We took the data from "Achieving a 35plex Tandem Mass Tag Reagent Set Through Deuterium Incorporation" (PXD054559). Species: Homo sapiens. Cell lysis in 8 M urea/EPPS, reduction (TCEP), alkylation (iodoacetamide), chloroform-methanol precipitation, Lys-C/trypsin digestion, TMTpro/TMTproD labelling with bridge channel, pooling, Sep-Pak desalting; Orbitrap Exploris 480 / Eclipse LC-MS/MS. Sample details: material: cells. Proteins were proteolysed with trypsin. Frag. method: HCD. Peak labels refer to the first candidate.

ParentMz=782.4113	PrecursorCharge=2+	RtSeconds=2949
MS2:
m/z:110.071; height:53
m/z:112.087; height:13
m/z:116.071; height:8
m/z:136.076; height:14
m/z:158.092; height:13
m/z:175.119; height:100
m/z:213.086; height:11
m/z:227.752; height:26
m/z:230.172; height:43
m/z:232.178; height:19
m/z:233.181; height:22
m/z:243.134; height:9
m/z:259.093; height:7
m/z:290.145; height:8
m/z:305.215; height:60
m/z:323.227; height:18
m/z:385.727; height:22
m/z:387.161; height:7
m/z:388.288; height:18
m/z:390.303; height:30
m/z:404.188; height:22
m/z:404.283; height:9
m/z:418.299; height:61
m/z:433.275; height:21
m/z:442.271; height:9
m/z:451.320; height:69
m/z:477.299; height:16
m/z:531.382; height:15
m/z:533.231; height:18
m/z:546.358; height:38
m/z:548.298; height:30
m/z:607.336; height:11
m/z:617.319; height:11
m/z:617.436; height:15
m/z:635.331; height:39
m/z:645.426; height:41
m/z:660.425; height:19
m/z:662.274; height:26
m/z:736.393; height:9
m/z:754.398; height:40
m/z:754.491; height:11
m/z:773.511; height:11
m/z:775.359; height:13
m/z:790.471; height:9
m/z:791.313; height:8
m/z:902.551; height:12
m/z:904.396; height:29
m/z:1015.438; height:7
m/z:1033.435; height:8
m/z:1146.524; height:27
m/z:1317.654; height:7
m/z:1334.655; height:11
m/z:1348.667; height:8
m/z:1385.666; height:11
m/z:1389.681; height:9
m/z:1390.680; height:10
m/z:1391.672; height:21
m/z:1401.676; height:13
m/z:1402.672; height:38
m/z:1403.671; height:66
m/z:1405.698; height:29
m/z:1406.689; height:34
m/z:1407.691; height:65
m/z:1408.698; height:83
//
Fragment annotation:
- 175.119: y1
- 290.145: y2
- 404.188: y3
- 533.231: y4
- 662.274: y5
- 791.313: y6
- 904.396: y7
- 1033.435: y8
- 1146.524: y9
- 418.299: b1
- 531.382: b2
- 660.425: b3
- 773.511: b4
- 902.551: b5
- 158.092: y1-NH3
- 387.161: y3-NH3
- 1015.438: y8-H2O
- 390.303: a1
- 112.087: imm. R-NH3
- 305.215: whole tag
Top hit: (tmtpro)-ILELEEENDR (99%)
Theoretical neutral mass: 1562.8113 Da; Precursor mass error: -2.1 ppm; Cleavages seen: 9 of 9; Measured neutral mass: 1562.808 Da; Order not shown by the fragments: none